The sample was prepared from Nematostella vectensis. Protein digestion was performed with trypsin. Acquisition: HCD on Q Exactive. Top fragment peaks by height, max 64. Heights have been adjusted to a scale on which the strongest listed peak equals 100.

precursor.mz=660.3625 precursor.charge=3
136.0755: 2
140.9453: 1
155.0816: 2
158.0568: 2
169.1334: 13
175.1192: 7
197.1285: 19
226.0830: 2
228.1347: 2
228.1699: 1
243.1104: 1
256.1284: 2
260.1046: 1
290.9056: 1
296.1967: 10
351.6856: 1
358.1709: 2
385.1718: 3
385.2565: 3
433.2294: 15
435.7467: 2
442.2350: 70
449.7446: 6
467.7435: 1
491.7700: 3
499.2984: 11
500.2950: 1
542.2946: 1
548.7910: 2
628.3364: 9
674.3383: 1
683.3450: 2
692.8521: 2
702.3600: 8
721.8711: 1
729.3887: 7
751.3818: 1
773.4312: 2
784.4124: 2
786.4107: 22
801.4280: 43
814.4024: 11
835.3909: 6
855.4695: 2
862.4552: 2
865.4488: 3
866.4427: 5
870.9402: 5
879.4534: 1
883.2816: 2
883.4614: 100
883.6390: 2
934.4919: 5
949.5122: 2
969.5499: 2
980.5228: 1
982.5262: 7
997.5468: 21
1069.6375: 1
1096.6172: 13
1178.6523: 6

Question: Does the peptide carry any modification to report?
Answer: No, none.

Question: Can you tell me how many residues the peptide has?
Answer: Residues: 19.

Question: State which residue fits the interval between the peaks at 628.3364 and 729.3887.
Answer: Gap of 101.0523 observed, consistent with residue mass 101.0477 for threonine (T).

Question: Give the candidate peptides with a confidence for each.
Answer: KMAINSGVPVVPGTENPIR, very high, 99%

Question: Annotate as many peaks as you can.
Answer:
ion	m/z
internal PG	155.0816
internal VP-28	169.1334
y1	175.1192
internal VP	197.1285
internal IN	228.1347
internal PGT	256.1284
internal VPV	296.1967
b7^2+	351.6856
internal NSGV	358.1709
internal PGTE	385.1718
y3	385.2565
y8-18^2+	433.2294
y8^2+	442.2350
b9^2+	449.7446
y9^2+	491.7700
y4	499.2984
y5	628.3364
b7	702.3600
y6	729.3887
a8	773.4312
y7	786.4107
b8	801.4280
y8-18	865.4488
y8-17	866.4427
y8	883.4614
a10	969.5499
b10-17	980.5228
y9	982.5262
b10	997.5468
b11	1096.6172
y11	1178.6523

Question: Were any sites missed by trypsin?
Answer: 1 altogether: after K1.

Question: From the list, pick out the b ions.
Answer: b7, b8, b9, b10 and b11.